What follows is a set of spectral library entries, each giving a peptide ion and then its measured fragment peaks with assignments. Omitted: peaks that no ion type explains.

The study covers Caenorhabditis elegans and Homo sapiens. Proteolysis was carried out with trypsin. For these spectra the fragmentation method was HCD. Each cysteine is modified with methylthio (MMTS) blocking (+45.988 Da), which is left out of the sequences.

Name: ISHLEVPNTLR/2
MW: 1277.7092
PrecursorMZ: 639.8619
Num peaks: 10
110.072 79 imm(H)
175.119 59 y1
201.123 63 b2
225.098 33 internal-SH
320.171 37 b3-H2O
338.182 69 b3
600.346 86 y5
699.413 48 y6
828.459 100 y7
941.539 83 y8
Conf.: firm